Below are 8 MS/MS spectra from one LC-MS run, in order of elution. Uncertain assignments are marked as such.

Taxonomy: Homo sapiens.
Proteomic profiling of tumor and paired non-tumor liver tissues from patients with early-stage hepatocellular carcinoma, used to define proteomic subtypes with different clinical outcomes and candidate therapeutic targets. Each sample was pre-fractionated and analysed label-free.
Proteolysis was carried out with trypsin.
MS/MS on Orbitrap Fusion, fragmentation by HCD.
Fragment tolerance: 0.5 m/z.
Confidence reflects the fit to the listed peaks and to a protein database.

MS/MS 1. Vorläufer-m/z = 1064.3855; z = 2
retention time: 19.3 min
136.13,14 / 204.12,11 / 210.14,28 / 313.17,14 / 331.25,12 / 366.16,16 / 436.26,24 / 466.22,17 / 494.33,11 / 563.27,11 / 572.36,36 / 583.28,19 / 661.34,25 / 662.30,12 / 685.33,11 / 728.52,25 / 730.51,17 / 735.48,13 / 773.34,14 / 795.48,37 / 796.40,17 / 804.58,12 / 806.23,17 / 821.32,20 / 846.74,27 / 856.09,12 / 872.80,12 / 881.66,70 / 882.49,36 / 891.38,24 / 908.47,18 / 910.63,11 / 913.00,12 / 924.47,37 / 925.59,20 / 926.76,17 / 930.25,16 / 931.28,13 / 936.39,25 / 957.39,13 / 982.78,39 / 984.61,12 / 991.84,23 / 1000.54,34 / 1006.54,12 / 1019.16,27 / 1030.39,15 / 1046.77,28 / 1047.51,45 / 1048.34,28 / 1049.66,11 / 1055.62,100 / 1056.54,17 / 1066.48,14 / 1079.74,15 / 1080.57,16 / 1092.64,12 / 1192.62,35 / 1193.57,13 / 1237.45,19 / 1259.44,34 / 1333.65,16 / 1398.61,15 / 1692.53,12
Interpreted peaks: none
Plausible peptides: none found

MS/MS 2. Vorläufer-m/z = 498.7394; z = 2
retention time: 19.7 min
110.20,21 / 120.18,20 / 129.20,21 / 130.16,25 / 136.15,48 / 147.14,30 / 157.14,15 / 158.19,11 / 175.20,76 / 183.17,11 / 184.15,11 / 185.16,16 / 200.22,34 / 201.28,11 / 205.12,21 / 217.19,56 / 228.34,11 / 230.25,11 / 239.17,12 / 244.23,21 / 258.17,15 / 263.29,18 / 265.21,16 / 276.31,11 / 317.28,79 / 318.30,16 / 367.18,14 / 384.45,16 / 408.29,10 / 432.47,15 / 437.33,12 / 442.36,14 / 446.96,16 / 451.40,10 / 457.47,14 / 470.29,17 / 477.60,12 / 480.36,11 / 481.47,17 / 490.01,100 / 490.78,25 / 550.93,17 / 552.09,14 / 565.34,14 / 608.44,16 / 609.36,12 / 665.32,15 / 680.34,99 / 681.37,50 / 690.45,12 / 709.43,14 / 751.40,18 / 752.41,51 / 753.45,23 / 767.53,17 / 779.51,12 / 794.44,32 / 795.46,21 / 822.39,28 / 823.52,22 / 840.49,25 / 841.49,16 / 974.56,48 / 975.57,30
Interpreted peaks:
y_1 +R 175.20
y_2 +T 276.31
y_6 709.43
y_7 +M 840.49
b_7 822.39
y_1-H2O 157.14
b_4-H2O 442.36
a_1 129.20
precursor-H2O²⁺ 490.01
y_7 isotope 841.49
Plausible peptides:
- RMATM(ox)NTR (confidence 80%)

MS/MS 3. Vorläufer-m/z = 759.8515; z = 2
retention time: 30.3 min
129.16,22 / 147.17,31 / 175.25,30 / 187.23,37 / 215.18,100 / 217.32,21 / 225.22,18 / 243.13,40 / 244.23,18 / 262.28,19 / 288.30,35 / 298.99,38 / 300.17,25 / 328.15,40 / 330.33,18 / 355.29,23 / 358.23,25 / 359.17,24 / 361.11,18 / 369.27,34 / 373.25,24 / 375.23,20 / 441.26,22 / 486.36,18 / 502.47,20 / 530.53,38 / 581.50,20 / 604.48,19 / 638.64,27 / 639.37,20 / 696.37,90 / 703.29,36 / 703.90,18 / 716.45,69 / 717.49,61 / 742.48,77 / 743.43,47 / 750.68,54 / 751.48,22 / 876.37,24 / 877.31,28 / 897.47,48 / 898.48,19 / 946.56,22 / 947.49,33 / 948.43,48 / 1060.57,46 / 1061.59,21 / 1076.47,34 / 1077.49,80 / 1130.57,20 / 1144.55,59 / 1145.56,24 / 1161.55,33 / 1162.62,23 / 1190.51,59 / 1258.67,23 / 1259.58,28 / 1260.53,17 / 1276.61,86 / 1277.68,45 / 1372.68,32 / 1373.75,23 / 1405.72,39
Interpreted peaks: none
Plausible peptides: no confident match

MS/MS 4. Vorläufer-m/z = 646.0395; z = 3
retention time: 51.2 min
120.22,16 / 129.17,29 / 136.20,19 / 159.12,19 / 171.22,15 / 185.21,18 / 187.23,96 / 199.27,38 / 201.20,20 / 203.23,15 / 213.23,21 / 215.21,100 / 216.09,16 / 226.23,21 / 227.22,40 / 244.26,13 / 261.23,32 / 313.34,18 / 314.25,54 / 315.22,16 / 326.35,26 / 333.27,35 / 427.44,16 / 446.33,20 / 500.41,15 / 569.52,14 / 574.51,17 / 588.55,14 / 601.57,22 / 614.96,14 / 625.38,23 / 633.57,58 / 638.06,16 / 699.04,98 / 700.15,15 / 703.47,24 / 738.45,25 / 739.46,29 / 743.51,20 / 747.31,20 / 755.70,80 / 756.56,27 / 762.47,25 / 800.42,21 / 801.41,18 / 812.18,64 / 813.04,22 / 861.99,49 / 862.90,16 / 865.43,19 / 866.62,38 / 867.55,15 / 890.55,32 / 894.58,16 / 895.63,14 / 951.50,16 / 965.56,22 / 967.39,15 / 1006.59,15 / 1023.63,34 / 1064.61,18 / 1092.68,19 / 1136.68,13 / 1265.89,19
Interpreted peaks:
y_2 +NK 261.23
y_6 601.57
y_7 +H 738.45
y_9 +GV 894.58
y_10 +E 1023.63
y_12 +GK(cam) 1265.89
y_12²⁺ 633.57
y_13²⁺ +M 699.04
y_14²⁺ +L 755.70
y_15²⁺ +L 812.18
y_16²⁺ +V 861.99
b_2 +TL 215.21
b_3 +V 314.25
b_4 +L 427.44
y_1-H2O 129.17
y_10-NH3 1006.59
a_2 187.23
y_4²⁺ or y_2-NH3 244.26
Plausible peptides:
- TLVLLMGK(cam)EGVHGGLINK (confidence 70%)

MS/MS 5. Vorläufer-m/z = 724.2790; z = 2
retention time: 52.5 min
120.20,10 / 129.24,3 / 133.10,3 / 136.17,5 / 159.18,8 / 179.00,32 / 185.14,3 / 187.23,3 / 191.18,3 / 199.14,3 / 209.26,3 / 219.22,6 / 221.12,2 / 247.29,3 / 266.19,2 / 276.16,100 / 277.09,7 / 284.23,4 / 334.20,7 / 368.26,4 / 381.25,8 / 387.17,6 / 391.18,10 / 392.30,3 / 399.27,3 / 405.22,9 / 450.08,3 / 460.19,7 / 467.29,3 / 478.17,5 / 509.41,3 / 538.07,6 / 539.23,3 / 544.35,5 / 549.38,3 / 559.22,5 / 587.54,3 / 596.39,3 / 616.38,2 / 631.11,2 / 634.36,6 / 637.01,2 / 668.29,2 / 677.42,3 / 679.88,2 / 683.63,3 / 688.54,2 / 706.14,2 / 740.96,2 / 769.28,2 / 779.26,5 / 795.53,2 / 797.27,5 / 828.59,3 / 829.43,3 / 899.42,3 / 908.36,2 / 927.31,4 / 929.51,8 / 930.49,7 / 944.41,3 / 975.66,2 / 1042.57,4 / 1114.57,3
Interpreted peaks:
y_1 +C(cam) 179.00
y_3 +EP 405.22
b_3 +C(cam)DD 391.18
b_4 +S 478.17
b_7 +VGY 797.27
b_8 +F 944.41
y_3-H2O 387.17
b_4-H2O 460.19
b_5-H2O 559.22
b_7-H2O 779.26
a_1 133.10
y_2 or b_2 276.16
imm. F 120.20
imm. Y 136.17
b_3 isotope 392.30
Plausible peptides:
- C(cam)DDSVGYFVEPC(cam) (confidence 99%)
Peptide ends: one end was not made by the enzyme

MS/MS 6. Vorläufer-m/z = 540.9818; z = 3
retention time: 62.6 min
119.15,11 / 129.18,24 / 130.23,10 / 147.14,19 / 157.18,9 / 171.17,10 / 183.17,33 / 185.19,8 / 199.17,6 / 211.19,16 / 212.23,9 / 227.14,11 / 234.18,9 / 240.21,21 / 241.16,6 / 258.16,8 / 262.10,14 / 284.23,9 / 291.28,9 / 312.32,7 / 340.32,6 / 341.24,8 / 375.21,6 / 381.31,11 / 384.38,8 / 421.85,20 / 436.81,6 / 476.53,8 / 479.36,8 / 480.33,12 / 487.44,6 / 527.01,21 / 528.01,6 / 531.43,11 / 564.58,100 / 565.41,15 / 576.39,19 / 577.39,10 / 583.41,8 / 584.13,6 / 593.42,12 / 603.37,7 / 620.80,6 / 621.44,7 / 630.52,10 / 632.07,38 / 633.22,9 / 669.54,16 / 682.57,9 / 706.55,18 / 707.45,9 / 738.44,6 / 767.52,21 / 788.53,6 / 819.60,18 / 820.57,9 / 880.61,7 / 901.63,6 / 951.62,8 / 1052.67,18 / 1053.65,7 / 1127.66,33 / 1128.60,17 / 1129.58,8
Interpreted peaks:
y_1 +K 147.14
y_5 531.43
y_6 +V 630.52
y_7 +H 767.52
y_7²⁺ 384.38
y_8 +L 880.61
y_9 +A 951.62
y_9²⁺ 476.53
y_10 +T 1052.67
y_10²⁺ 527.01
y_11²⁺ +L 583.41
y_12²⁺ +P 632.07
y_12³⁺ 421.85
y_13²⁺ +T 682.57
b_2 +EQ 258.16
y_1-H2O 129.18
y_7-H2O²⁺ 375.21
b_2-H2O 240.21
b_3-H2O 341.24
b_9-H2O²⁺ 487.44
y_10 isotope 1053.65
Plausible peptides:
- EQTPLTALHVASLIK (confidence 99%)
Peptide ends: one end was not made by the enzyme

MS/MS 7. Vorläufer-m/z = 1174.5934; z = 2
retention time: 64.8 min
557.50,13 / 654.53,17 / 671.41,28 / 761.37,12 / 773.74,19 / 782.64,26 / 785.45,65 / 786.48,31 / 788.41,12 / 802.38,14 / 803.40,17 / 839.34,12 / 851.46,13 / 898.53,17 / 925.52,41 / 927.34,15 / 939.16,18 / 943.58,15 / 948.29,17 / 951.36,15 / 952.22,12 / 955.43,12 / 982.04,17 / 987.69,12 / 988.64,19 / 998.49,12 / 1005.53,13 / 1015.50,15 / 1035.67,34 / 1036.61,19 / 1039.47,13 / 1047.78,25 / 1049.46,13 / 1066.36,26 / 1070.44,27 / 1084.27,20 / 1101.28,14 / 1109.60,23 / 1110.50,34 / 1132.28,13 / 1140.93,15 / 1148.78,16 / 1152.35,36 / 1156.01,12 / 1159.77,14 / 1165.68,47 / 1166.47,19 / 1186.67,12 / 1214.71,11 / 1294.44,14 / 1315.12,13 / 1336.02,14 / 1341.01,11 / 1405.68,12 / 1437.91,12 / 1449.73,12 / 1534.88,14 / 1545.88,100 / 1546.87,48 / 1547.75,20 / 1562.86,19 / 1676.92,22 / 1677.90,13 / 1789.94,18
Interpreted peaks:
y_7 785.45
y_8 +L 898.53
y_9 +H 1035.67
y_10 +L 1148.78
y_13 +PNW 1545.88
y_14 +M 1676.92
y_15 +L 1789.94
b_6 671.41
b_7 +M 802.38
b_12 1449.73
b_13 +L 1562.86
a_13 1534.88
y_7 isotope 786.48
y_9 isotope 1036.61
y_13 isotope 1546.87
y_14 isotope 1677.90
Plausible peptides:
- DKENALMPNWLHLPVGYHGR isolated at M+1 (confidence 90%)

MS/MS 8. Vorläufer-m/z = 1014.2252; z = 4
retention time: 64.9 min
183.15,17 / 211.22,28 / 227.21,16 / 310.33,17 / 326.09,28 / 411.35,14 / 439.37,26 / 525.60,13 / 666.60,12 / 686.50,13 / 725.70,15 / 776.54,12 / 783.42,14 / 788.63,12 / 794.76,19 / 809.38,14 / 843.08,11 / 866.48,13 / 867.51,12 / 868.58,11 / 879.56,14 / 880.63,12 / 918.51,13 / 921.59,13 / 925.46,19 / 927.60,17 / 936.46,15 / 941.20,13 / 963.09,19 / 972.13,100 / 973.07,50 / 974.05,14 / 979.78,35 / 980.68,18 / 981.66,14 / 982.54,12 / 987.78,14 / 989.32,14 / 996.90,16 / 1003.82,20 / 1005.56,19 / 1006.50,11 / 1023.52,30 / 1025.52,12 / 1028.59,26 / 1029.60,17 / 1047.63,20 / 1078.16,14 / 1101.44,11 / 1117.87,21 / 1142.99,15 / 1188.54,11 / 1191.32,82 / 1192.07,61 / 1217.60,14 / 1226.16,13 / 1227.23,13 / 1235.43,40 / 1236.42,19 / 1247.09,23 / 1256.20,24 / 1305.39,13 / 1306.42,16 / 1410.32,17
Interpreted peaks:
y_7 927.60
y_16²⁺ 972.13
y_17²⁺ +I 1028.59
y_18²⁺ +V 1078.16
y_19²⁺ +E 1142.99
y_22²⁺ +VEP 1305.39
y_24²⁺ +PI 1410.32
b_9 1023.52
b_11 +LV 1235.43
b_11-H2O 1217.60
b_9-H2O or y_26-H2O³⁺ 1005.56
b_19-H2O²⁺ or y_8-NH3 1047.63
y_20²⁺ or b_22²⁺ 1191.32
b_11 isotope 1236.42
Plausible peptides:
- YASIC(cam)QQN(deam)GLVPIVEPEVIPDGDHDLEHC(cam)QYVTEK (confidence 65%)